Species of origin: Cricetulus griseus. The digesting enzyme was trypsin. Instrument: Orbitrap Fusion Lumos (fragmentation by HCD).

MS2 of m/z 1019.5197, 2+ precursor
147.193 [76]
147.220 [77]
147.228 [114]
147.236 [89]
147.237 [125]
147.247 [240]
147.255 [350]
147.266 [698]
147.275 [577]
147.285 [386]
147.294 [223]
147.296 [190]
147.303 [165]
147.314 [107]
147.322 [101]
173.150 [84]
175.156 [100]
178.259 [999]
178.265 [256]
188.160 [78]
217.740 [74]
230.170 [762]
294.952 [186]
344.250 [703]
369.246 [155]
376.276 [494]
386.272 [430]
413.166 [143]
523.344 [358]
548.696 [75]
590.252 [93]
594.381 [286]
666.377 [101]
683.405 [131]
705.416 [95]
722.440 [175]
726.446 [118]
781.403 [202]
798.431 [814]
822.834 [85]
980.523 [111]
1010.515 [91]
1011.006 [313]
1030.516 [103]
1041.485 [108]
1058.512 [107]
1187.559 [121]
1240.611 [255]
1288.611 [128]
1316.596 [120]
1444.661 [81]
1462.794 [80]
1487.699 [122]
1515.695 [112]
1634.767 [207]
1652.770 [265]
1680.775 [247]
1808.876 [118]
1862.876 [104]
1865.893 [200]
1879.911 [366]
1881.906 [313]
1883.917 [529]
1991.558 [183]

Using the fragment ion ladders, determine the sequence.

The precursor m/z of 1019.5197 at charge 2+ translates to a neutral mass of 2037.025 Da.

With water plus a proton (19.018) as the starting point, the y ladder from the C-terminus reads:
y1 376.276: +357.258 = K(+229.16)
y2 523.344: +147.068 = F
y3 594.381: +71.037 = A
y4 722.440: +128.059 = Q
y6 980.523: +258.083 = tentatively E + E
y8 1240.611: +260.088 = tentatively E + M, order unknown
y? 1652.770: +412.159 = an unassigned stretch
Last y ion to MH+: 385.26 = R with the terminal +229.16

Here is the b series, read from the N-terminus and starting from a proton (1.007):
b1 386.272: +385.265 = R with the terminal +229.16
b? 683.405: +297.133 = an unassigned stretch
b? 798.431: +115.026 = D
b? 1058.512: +260.081 = tentatively E + M, order unknown
b? 1187.559: +129.047 = E
b? 1316.596: +129.037 = E
b? 1444.661: +128.065 = Q
b? 1515.695: +71.034 = A
Gap from the last b ion to MH+ - H2O: 504.33 = tentatively F + K(+229.16), order unknown

These steps get as far as (+229.16)-R{297.133}D{260.081}EEQAFK(+229.16), leaving the gaps open.

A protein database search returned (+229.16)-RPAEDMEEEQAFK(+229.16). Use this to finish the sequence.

The gap of 297.133 is PAE, calculated 297.132.
The gap of 260.081 is ME, calculated 260.083.
Calculated mass 2037.024 Da; observed 2037.025 Da.

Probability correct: 0.99
What each peak is:
376.276: y1
523.344: y2
594.381: y3
722.440: y4
980.523: y6
1240.611: y8
1652.770: y12
386.272: b1
683.405: b4
798.431: b5
1058.512: b7
1187.559: b8
1316.596: b9
1444.661: b10
1515.695: b11
705.416: y4-NH3
1634.767: y12-H2O
666.377: b4-NH3
781.403: b5-NH3
1041.485: b7-NH3
1030.516: a7
1288.611: a9
1487.699: a11
1010.515: p-H2O²⁺
1011.006: p-NH3²⁺
413.166: internal-PAED
230.170: cleaved tag